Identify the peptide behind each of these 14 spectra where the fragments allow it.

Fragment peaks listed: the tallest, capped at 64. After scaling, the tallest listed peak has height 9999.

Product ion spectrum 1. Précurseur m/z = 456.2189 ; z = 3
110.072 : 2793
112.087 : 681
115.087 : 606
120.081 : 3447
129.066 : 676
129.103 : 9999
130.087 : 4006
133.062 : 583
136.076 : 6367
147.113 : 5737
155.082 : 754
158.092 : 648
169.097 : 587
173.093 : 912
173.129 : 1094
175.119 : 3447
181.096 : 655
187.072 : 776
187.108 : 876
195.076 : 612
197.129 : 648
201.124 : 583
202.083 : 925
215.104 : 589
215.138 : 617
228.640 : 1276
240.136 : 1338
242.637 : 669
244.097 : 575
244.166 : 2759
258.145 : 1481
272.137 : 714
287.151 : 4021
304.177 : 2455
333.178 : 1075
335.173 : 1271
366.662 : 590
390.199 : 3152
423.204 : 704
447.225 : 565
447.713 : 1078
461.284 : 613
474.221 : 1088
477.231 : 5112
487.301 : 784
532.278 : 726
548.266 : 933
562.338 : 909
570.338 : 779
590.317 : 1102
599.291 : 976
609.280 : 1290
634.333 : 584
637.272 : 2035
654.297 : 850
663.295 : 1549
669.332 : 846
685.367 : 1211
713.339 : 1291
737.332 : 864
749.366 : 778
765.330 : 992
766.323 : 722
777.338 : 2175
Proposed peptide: FRPM[+15.9949]DNLSGGEK (high, 99%)
Formula: C57H91N17O20S
Bonds covered: 8 of 11
Source protein: Structural maintenance of chromosomes protein 1A (SMC1A, Q14683)
Taxon: Homo sapiens
What each peak is:
112.087 → imm. R-NH3
120.081 → imm. F
129.103 → y1-H2O
130.087 → y1-NH3
147.113 → y1
202.083 → internal SGG
258.145 → y2-H2O
287.151 → b2-NH3
304.177 → b2
333.178 → y3
390.199 → y4
477.231 → y5
548.266 → b4
590.317 → y6
599.291 → b5-CH4SO
663.295 → b5
713.339 → b6-CH4SO
777.338 → b6

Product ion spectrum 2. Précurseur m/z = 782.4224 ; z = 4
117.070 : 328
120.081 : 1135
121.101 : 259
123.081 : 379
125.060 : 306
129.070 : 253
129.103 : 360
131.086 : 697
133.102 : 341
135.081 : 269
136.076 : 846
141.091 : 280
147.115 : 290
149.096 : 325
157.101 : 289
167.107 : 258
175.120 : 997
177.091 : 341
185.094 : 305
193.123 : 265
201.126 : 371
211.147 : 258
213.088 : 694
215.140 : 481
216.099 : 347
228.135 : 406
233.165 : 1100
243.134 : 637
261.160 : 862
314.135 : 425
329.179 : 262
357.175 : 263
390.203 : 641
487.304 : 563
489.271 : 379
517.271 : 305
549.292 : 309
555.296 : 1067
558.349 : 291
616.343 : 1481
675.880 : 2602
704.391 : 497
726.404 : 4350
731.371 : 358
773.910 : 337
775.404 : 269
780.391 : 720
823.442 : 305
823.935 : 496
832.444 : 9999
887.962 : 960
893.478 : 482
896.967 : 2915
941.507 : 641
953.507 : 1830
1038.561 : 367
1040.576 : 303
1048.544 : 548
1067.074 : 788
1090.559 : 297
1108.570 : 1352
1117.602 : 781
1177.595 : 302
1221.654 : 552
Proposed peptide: FLEVQYLTGGLIEPDTPGRVPLDEALQR (high, 99%)
Formula: C141H224N36O44
Bonds covered: 19 of 27
Source protein: Plectin (PLEC, Q15149)
Taxon: Homo sapiens
What each peak is:
120.081 → imm. F
136.076 → imm. Y
175.120 → y1
185.094 → internal PD-CO
213.088 → internal PD
215.140 → internal LT
216.099 → internal TGG
228.135 → internal VQ
233.165 → a2
243.134 → internal LE
261.160 → b2
314.135 → internal PDT
357.175 → internal EVQ
390.203 → b3
487.304 → y4
489.271 → b4
555.296 → y15^3
616.343 → y5
675.880 → y12^2
726.404 → y13^2
731.371 → y6
775.404 → y14-NH3^2
780.391 → b6
823.442 → y15-H2O^2
823.935 → y15-NH3^2
832.444 → y15^2
887.962 → y16-H2O^2
893.478 → b7
896.967 → y16^2
941.507 → y8
953.507 → y17^2
1038.561 → y19^2
1040.576 → y9
1067.074 → y20^2
1090.559 → b10-H2O
1108.570 → b10
1117.602 → y21^2
1221.654 → b11

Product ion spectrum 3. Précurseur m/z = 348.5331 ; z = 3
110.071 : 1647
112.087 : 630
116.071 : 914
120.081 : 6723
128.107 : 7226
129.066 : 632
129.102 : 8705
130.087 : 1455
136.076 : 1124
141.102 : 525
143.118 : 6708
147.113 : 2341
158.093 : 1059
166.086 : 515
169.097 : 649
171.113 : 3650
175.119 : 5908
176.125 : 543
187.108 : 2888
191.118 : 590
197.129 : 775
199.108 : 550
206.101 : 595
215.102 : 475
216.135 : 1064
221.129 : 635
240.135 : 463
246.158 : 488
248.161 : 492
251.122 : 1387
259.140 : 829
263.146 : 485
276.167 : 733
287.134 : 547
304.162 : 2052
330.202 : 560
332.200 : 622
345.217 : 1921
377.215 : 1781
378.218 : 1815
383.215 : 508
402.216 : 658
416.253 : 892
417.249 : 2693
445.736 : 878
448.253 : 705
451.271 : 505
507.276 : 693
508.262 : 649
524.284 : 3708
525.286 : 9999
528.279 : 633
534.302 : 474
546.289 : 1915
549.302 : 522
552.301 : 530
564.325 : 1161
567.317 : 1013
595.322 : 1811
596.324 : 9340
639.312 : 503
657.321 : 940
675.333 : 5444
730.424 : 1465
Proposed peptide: QQLASEVLR (low, 55%); alternatively QIVASQLER (very low, 10%)
Another sequence also explains some of the peaks.
What each peak is (best match):
112.087 → imm. R-NH3
158.093 → y1-NH3
175.119 → y1
528.279 → b5
639.312 → b6-H2O
657.321 → b6

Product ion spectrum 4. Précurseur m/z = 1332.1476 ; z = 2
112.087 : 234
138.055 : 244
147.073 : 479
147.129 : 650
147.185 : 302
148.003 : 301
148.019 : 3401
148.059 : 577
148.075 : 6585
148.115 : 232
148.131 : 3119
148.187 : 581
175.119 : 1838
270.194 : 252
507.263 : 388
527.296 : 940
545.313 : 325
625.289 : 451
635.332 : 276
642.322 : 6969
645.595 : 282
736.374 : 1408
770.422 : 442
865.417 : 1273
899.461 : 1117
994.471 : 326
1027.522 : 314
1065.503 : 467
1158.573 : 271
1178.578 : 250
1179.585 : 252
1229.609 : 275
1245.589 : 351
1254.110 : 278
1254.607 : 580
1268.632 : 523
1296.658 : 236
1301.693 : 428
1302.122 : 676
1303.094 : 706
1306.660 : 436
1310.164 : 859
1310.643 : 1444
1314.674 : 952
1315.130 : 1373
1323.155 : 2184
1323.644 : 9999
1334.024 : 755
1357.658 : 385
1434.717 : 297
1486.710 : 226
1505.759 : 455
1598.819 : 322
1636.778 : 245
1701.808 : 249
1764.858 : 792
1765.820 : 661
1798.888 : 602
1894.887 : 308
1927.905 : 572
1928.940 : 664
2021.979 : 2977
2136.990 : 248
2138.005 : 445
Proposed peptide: RLQEDKEQMAQQLAEETQGFQR (high, 99%)
Formula: C110H179N35O40S
Bonds covered: 18 of 21
Source protein: Plectin (PLEC, Q15149)
Taxon: Homo sapiens
What each peak is:
112.087 → imm. R-NH3
175.119 → y1
270.194 → b2
507.263 → y4
527.296 → b4
625.289 → b5-NH3
635.332 → y5
642.322 → b5
736.374 → y6
770.422 → b6
865.417 → y7
899.461 → b7
994.471 → y8
1027.522 → b8
1065.503 → y9
1158.573 → b9
1178.578 → y10
1179.585 → y10 M+1
1229.609 → b10
1245.589 → y21-NH3^2
1254.110 → y21^2
1254.607 → y21^2 M+1
1306.660 → y11
1323.155 → p-H2O^2
1323.644 → p-NH3^2
1357.658 → b11
1434.717 → y12
1505.759 → y13
1598.819 → b13
1636.778 → y14
1764.858 → y15
1798.888 → b15
1927.905 → b16
2021.979 → y17
2136.990 → y18
2138.005 → y18 M+1

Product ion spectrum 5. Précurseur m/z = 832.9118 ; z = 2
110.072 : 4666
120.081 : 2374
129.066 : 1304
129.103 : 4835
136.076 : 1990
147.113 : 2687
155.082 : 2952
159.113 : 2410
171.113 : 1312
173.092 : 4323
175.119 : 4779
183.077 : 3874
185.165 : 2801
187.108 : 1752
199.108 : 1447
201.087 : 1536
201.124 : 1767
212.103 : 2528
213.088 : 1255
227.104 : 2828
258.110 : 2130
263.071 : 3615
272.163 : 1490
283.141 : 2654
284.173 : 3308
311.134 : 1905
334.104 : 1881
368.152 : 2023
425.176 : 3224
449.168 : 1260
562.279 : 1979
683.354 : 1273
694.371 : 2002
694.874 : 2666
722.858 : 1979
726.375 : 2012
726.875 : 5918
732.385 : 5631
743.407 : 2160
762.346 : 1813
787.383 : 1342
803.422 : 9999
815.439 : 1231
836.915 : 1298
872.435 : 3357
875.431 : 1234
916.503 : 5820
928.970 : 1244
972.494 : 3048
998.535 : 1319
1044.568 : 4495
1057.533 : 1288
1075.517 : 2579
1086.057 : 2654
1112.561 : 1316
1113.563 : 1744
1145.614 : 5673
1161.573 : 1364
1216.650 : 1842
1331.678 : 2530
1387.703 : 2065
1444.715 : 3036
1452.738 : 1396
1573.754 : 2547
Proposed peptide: SVM[+15.9949]DATQIAGLNC[+57.0215]LR (high, 99%)
Formula: C67H117N21O24S2
Bonds covered: 10 of 14
Source protein: Heat shock 70 kDa protein 4 (HSPA4, P34932)
Taxon: Homo sapiens
What each peak is:
159.113 → a2
175.119 → y1
187.108 → b2
449.168 → b4
562.279 → y4
732.385 → y6
803.422 → y7
916.503 → y8
1044.568 → y9
1145.614 → y10
1216.650 → y11
1331.678 → y12

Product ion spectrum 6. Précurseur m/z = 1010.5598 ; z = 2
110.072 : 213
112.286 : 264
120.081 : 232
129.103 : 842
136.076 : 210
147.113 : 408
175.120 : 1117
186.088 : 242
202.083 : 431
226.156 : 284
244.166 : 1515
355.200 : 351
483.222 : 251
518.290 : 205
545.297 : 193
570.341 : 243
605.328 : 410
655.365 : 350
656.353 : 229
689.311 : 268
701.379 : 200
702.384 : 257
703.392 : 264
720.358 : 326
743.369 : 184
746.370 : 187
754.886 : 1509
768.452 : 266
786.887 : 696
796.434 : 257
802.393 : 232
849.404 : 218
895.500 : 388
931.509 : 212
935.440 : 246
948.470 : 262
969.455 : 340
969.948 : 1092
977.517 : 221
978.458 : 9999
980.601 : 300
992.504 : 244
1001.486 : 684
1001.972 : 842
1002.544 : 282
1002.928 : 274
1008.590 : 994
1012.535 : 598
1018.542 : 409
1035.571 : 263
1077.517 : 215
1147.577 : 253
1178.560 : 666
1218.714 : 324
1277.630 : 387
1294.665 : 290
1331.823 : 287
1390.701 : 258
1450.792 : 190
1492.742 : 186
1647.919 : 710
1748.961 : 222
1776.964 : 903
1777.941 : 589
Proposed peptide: RVNSLPEVLPILNSDEPK (high, 99%)
Formula: C89H150N24O29
Bonds covered: 9 of 17
Source protein: Integrin alpha-6 (ITGA6, P23229)
Taxon: Homo sapiens
What each peak is:
129.103 → y1-H2O
147.113 → y1
226.156 → y2-H2O
244.166 → y2
355.200 → y3-H2O
570.341 → b5
689.311 → y6
796.434 → b7
802.393 → y7
895.500 → b8
1008.590 → b9
1012.535 → y9
1218.714 → b11
1331.823 → b12
1450.792 → y13
1647.919 → b15
1748.961 → a16
1776.964 → b16

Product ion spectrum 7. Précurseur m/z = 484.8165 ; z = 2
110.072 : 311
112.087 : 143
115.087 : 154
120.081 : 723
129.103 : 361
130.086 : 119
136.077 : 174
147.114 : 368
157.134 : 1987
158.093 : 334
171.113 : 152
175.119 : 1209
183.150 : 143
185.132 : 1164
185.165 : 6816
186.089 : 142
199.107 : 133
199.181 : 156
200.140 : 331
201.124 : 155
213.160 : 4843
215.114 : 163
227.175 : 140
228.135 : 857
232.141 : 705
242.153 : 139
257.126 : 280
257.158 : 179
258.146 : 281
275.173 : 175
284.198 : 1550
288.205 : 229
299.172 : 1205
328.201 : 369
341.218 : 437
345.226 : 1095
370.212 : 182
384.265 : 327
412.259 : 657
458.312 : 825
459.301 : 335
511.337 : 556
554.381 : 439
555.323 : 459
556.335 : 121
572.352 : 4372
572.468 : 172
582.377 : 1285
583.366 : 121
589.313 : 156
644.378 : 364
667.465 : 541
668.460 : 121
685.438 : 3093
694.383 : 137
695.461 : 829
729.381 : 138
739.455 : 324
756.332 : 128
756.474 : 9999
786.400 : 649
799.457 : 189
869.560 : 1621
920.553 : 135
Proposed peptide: VLAINILGR (high, 99%)
Formula: C44H81N13O11
Bonds covered: 8 of 8
Source protein: AP-1 complex subunit gamma-1 (AP1G1, O43747)
Taxon: Homo sapiens
What each peak is:
112.087 → imm. R-NH3
158.093 → y1-NH3
171.113 → internal LG
175.119 → y1
185.165 → a2
199.181 → internal IL-CO
200.140 → internal IN-CO
213.160 → b2
215.114 → y2-NH3
227.175 → internal IL
228.135 → internal IN
232.141 → y2
284.198 → b3
299.172 → internal AIN
328.201 → y3-NH3
341.218 → internal INI
345.226 → y3
412.259 → internal LAIN
458.312 → y4
555.323 → y5-NH3
572.352 → y5
685.438 → y6
739.455 → y7-NH3
756.474 → y7
869.560 → y8

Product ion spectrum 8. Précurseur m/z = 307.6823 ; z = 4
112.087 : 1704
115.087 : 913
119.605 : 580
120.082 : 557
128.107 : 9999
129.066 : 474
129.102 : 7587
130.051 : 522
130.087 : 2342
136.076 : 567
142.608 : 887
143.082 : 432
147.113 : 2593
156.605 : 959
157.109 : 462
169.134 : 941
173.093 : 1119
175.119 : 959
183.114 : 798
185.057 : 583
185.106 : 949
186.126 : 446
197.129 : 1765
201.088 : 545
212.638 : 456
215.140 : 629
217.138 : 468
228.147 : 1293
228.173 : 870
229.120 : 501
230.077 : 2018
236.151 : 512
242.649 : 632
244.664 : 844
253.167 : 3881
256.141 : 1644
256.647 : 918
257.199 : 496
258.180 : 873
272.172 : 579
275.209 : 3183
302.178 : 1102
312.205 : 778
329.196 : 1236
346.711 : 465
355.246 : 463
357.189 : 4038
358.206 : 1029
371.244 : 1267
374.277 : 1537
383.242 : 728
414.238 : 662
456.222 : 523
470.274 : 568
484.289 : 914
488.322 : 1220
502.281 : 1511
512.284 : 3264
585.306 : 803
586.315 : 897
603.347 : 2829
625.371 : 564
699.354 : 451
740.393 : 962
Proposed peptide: QTPKEGVKVNK (fairly high, 90%)
Formula: C53H94N16O17
Bonds covered: 3 of 10
Source protein: Succinate--CoA ligase [GDP-forming] subunit beta, mitochondrial (SUCLG2, Q96I99)
Taxon: Homo sapiens
What each peak is:
129.102 → y1-H2O
130.087 → y1-NH3
147.113 → y1
236.151 → y4-NH3^2
244.664 → y4^2
484.289 → b9^2
488.322 → y4
740.393 → b7

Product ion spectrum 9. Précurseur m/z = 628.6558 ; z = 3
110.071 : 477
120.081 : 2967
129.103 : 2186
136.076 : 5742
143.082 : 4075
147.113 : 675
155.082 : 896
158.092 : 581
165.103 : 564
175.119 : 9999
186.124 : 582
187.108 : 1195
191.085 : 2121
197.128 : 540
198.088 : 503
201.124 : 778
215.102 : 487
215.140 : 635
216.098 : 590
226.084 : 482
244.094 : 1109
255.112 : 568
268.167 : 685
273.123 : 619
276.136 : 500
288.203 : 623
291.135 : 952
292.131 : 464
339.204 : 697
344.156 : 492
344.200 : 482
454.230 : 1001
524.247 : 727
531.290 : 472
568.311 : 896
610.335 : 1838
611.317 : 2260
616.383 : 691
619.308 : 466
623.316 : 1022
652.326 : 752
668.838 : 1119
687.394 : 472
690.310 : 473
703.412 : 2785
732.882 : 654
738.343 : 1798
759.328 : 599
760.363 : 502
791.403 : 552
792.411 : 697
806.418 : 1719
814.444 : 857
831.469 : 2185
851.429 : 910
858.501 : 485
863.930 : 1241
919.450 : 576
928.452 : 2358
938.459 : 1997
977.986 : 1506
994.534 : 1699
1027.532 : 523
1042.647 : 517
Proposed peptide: FQDGDLTLYQSNTILR (fairly high, 90%)
Formula: C83H130N22O28
Bonds covered: 7 of 15
Source protein: Glutathione S-transferase P (GSTP1, P09211)
Taxon: Homo sapiens
What each peak is:
120.081 → imm. F
136.076 → imm. Y
158.092 → y1-NH3
175.119 → y1
276.136 → b2
288.203 → y2
616.383 → y5
703.412 → y6
759.328 → b7-H2O
814.444 → y7-NH3
831.469 → y7
994.534 → y8

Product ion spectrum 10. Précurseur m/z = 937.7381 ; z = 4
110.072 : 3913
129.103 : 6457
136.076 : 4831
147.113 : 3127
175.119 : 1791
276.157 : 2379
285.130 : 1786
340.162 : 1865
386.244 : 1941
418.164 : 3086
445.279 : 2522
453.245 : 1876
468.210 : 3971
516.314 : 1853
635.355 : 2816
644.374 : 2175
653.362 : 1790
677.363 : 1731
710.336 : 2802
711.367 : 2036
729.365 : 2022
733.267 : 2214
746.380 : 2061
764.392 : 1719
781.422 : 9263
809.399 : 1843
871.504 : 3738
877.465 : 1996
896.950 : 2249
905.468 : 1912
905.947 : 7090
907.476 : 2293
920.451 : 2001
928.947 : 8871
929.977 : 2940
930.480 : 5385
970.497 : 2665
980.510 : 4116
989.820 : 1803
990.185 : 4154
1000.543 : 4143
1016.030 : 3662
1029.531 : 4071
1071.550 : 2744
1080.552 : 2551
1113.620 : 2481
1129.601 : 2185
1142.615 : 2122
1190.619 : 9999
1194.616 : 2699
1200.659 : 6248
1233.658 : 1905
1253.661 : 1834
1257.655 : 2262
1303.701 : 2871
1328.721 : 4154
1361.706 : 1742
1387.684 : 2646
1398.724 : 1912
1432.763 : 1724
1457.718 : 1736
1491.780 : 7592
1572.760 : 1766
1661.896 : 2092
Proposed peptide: TTHLSIQPPSADLEVQAGQEDVKLPEGPVHEGAGLK (fairly high, 90%)
Formula: C163H263N45O56
Bonds covered: 12 of 35
Source protein: Protein AHNAK2 (AHNAK2, Q8IVF2)
Taxon: Homo sapiens
What each peak is:
110.072 → imm. H
129.103 → y1-H2O
147.113 → y1
340.162 → b3
445.279 → y5
453.245 → b4
468.210 → internal PPSAD
635.355 → b6-H2O
653.362 → b6
764.392 → b7-NH3
781.422 → b7
980.510 → y19^2
1016.030 → y20^2
1071.550 → y21-NH3^2
1129.601 → y22^2
1190.619 → y12
1303.701 → y13
1361.706 → b13

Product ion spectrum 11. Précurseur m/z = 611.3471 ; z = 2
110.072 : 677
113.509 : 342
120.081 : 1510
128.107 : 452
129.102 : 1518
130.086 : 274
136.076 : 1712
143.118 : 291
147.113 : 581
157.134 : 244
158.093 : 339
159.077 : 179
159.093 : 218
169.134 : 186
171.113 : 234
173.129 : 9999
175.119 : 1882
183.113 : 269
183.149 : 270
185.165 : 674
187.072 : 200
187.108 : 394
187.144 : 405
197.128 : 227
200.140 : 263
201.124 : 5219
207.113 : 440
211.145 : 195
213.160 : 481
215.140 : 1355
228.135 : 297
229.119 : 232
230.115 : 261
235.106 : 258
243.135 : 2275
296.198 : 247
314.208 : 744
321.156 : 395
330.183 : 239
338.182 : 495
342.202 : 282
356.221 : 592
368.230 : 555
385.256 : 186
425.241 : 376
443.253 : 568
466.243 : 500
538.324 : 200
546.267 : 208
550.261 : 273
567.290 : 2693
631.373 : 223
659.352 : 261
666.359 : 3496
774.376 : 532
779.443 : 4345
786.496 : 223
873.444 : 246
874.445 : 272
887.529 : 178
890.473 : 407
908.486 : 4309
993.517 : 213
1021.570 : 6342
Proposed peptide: TVLELVTQYR (high, 99%)
Formula: C55H92N14O17
Bonds covered: 8 of 9
Source protein: 2'-5'-oligoadenylate synthase 3 (OAS3, Q9Y6K5)
Taxon: Homo sapiens
What each peak is:
136.076 → imm. Y
158.093 → y1-NH3
173.129 → a2
175.119 → y1
183.113 → b2-H2O
185.165 → internal VL-CO
201.124 → b2
213.160 → internal VL
215.140 → internal LE-CO
230.115 → internal TQ
243.135 → internal LE
296.198 → b3-H2O
314.208 → b3
321.156 → y2-NH3
338.182 → y2
342.202 → internal VLE
356.221 → internal LEL
425.241 → b4-H2O
443.253 → b4
466.243 → y3
538.324 → b5-H2O
550.261 → y4-NH3
567.290 → y4
666.359 → y5
779.443 → y6
890.473 → y7-H2O
908.486 → y7
1021.570 → y8

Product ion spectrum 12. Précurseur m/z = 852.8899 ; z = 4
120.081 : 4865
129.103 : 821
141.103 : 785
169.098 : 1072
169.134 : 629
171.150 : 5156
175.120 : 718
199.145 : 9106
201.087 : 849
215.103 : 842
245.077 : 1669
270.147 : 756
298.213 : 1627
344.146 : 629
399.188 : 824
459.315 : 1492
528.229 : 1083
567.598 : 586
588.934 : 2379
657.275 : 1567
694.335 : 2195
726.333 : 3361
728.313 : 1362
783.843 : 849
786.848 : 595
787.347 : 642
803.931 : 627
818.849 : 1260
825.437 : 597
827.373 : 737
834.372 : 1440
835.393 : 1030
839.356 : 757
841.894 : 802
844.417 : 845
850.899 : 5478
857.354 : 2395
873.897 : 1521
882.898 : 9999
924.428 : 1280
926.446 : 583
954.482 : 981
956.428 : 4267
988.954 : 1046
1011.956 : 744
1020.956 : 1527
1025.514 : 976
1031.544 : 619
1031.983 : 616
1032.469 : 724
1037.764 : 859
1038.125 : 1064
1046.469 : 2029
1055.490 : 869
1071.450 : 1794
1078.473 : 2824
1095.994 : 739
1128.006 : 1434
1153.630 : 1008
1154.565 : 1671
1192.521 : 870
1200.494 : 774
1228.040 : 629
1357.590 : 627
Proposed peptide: VVVPATEEEAEVDEFPTDGEM[+15.9949]SAQEEDRRK (fairly high, 90%)
Formula: C141H222N38O58S
Bonds covered: 14 of 29
Source protein: Pescadillo homolog (PES1, O00541)
Taxon: Homo sapiens
What each peak is:
120.081 → imm. F
129.103 → y1-H2O
141.103 → internal PA-CO
169.098 → internal PA
171.150 → a2
199.145 → b2
201.087 → internal EA
215.103 → internal VD
245.077 → internal DE
270.147 → internal PAT
298.213 → b3
344.146 → internal EVD
399.188 → internal PATE
459.315 → y3
528.229 → internal PATEE
588.934 → y15^3
657.275 → internal PATEEE
694.335 → y12-CH4SO^2
726.333 → y12^2
783.843 → y13^2
825.437 → b8
834.372 → y14^2
850.899 → y15-CH4SO^2
873.897 → y15-H2O^2
882.898 → y15^2
924.428 → y16-CH4SO^2
954.482 → b9
956.428 → y16^2
988.954 → y17-CH4SO^2
1011.956 → y17-H2O^2
1020.956 → y17^2
1025.514 → b10
1046.469 → y18-CH4SO^2
1078.473 → y18^2
1095.994 → y19-CH4SO^2
1128.006 → y19^2
1154.565 → b11
1192.521 → y20^2
1228.040 → y21^2

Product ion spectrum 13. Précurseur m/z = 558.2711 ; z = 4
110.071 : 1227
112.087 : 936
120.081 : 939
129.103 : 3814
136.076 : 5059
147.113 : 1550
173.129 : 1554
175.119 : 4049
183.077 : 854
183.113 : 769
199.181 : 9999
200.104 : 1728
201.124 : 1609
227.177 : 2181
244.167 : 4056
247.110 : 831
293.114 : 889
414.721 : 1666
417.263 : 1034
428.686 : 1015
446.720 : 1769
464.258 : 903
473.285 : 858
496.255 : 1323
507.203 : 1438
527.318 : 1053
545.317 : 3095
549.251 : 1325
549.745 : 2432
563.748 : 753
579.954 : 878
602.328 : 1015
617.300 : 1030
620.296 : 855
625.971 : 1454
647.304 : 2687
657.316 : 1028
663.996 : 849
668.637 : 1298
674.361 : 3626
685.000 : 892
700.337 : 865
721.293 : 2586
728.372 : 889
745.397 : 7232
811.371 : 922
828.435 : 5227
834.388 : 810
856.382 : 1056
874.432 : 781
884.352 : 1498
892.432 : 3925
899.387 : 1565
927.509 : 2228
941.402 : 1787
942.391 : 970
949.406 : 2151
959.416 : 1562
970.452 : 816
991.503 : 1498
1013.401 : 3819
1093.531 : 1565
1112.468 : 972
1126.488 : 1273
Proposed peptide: ILSDM[+15.9949]RSQYEVM[+15.9949]AEQNRK (fairly high, 90%)
Formula: C91H152N28O33S2
Bonds covered: 7 of 17
Source protein: Keratin, type I cytoskeletal 19 (KRT19, P08727)
Taxon: Homo sapiens
What each peak is:
112.087 → imm. R-NH3
129.103 → y1-H2O
136.076 → imm. Y
147.113 → y1
199.181 → a2
227.177 → b2
414.721 → y7-CH4SO^2
446.720 → y7^2
464.258 → y8-CH4SO^2
496.255 → y8^2
545.317 → y4
668.637 → y16^3
674.361 → y5
728.372 → y6-NH3
745.397 → y6
828.435 → y7-CH4SO
892.432 → y7
927.509 → y8-CH4SO
991.503 → y8

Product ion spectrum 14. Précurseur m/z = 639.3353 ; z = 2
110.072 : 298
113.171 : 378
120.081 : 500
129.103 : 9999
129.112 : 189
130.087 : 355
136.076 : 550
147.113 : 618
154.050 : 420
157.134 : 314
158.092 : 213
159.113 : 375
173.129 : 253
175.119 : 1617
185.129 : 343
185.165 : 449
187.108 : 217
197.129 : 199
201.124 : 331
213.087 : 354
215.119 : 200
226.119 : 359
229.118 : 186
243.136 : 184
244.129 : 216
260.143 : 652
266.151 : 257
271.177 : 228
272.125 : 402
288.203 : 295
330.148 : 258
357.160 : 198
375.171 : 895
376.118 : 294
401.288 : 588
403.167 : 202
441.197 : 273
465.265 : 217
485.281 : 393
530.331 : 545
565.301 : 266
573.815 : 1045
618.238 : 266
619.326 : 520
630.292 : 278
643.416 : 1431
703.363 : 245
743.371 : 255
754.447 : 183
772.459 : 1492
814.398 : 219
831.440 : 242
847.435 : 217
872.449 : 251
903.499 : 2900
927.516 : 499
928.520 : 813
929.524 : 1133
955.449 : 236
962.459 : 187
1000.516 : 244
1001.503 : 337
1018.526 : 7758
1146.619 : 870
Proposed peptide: MKDMELELLR (high, 99%)
Formula: C54H96N14O17S2
Bonds covered: 9 of 9
Source protein: Laminin subunit beta-3 (LAMB3, Q13751)
Taxon: Homo sapiens
What each peak is:
158.092 → y1-NH3
175.119 → y1
243.136 → internal EL
244.129 → internal KD
260.143 → b2
271.177 → y2-NH3
288.203 → y2
357.160 → b3-H2O
375.171 → b3
376.118 → internal DME
401.288 → y3
530.331 → y4
565.301 → y9-NH3^2
573.815 → y9^2
643.416 → y5
754.447 → y6-H2O
772.459 → y6
903.499 → y7
1000.516 → y8-H2O
1001.503 → y8-NH3
1018.526 → y8
1146.619 → y9

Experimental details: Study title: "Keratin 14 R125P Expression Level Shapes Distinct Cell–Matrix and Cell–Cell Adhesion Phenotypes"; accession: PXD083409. The sample material stems from Homo sapiens. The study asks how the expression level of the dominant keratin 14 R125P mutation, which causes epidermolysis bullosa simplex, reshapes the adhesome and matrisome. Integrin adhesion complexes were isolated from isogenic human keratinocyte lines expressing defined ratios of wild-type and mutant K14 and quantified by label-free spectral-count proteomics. Conditions of this sample: material: integrin adhesion complexes from keratinocytes; time: 72 h culture; extract: DTBP-crosslinked integrin adhesion complex isolation, in-gel trypsin digestion. Digest: trypsin. MS/MS acquired on Q Exactive HF.